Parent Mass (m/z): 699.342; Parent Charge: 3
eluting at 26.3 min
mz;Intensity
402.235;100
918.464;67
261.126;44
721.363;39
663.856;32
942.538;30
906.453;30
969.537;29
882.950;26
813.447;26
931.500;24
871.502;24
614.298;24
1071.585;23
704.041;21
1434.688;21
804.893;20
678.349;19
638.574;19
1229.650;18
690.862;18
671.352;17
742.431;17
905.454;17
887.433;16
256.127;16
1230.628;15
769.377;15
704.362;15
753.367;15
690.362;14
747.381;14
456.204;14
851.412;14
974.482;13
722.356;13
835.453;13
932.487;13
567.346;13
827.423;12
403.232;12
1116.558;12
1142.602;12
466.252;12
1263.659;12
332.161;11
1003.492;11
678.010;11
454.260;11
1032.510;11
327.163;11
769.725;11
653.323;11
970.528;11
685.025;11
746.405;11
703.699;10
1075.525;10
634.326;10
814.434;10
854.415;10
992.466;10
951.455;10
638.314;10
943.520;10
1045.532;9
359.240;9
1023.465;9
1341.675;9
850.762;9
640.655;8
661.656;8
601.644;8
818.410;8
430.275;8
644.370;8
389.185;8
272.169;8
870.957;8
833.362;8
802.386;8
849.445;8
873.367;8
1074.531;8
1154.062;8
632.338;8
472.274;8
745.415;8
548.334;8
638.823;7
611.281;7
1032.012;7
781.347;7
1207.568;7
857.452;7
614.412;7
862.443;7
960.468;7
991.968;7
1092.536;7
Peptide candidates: {"IM(ox)AGVDTEFFGVAKPDPSAK": "90%"}
Chemical formula: C94H146N22O30S
Monoisotopic mass: 2095.0296 Da
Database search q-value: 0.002
Protein match: Energy-dependent translational throttle protein EttA (mac1, Q1DEU5)
Position in protein: 51-70
Taxon: Myxococcus xanthus
Residues whose order the peaks leave open: T7-E8, G11-V12, A13-D16, P17-K20
Annotated peaks: 402.235 is y4; 918.464 is y18++; 261.126 is b2; 969.537 is y10; 882.950 is y17++; 813.447 is y8; 804.893 is y15++; 887.433 is b17-H2O++; 256.127 is internal-PSA; 747.381 is y14++; 1263.659 is y12; 332.161 is b3; 992.466 is y19++ isotope; 661.656 is y19+++; 389.185 is b4; 833.362 is b8; 632.338 is y12++; 991.968 is y19++

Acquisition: Sample source (organism): Myxococcus xanthus DK 1622. Recorded for this sample: strain: DK1622 background; material: cells. Digestion: trypsin. The mass spectrometer used was Orbitrap Exploris 480, with HCD as the fragmentation method.